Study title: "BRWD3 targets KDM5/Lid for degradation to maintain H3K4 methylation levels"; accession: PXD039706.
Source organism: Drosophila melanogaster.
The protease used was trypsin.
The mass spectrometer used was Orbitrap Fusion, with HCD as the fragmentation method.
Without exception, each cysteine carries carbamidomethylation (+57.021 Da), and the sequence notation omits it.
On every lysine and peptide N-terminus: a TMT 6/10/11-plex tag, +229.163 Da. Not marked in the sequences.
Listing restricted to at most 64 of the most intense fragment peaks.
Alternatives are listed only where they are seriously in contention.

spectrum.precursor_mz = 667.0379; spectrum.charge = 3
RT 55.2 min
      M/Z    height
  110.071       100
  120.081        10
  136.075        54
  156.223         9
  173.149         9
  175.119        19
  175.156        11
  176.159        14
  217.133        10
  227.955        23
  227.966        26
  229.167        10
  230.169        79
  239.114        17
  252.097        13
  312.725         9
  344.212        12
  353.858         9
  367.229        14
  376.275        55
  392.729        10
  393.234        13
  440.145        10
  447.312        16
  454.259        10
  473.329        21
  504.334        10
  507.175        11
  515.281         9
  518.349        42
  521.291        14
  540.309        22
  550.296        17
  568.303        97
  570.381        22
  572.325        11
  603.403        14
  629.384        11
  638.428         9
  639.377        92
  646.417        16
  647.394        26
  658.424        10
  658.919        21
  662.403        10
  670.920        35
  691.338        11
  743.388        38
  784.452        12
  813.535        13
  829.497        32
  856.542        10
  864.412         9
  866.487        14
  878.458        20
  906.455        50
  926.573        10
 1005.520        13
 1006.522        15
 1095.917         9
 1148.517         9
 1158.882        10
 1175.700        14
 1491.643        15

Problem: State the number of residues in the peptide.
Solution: Residue count: 14.

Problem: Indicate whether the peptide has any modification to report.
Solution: No reportable modification.

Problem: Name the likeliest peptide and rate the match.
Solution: {"NIDNGYVPLHEAAK": "99%"}

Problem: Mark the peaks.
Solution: imm(H) = 110.071, imm(Y) = 136.075, intact tag = 230.169, b1 = 344.212, y1 = 376.275, y5^2 = 392.729, y2 = 447.312, y3 = 518.349, b3 = 572.325, y4-H2O = 629.384, y4 = 647.394, b5 = 743.388, y5 = 784.452, a6 = 878.458, b6 = 906.455, b7 = 1005.520, b7+i = 1006.522

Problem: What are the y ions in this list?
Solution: y1, y2, y3, y4 and y5.

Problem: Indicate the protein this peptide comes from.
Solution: Tyrosine-protein kinase Shark (Shark, Q24145), residues 217 to 230.

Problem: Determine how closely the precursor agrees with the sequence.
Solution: m/z (calc) = 667.0386; error = -1.1 ppm.

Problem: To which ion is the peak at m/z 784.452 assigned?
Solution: The m/z 784.452 peak is y5, meaning the last 5 residues (HEAAK), charge 1+.